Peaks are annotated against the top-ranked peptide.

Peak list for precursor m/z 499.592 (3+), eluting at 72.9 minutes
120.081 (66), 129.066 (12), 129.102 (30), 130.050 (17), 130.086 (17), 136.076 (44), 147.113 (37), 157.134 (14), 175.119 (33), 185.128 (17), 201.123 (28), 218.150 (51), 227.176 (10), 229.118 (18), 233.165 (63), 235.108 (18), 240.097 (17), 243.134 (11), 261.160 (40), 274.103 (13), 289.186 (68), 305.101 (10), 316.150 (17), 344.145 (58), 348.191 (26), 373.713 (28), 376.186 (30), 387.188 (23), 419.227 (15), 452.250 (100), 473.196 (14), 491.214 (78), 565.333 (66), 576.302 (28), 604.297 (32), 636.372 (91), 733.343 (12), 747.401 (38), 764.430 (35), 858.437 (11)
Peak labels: 120.081 is Imm-F; 129.102 is y1-18; 130.086 is y1-17; 136.076 is Imm-Y; 147.113 is y1; 157.134 is internal AL-28; 185.128 is internal AL; 201.123 is y2-17; 218.150 is y2; 229.118 is internal LD; 233.165 is a2; 235.108 is internal YA; 243.134 is internal LE; 261.160 is b2; 289.186 is y3; 344.145 is internal LDD; 348.191 is a3; 376.186 is b3; 419.227 is internal ALYA; 452.250 is y4; 491.214 is b4; 565.333 is y5; 576.302 is a5; 604.297 is b5; 636.372 is y6; 733.343 is b6; 747.401 is y7-17; 764.430 is y7
Best hit: FLDDLEQALYAAK
Match probability: 99%
Mods: none | Matched intensity: 85% | Backbone bonds with an ion: 11 of 12 | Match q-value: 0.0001 | From protein: 6-phosphogluconate dehydrogenase, decarboxylating (PSYICH_LOCUS13550, A0A9P0D8A9) | Precursor neutral mass: 1495.754 Da | Order taken from the database: F1-L2

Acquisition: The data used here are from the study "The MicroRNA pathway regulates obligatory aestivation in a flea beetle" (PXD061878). Derived from Psylliodes chrysocephalus. Sample details: material: whole body, adult females (pool of 4). Proteolysis: trypsin. Which instrument and fragmentation? Q Exactive and HCD.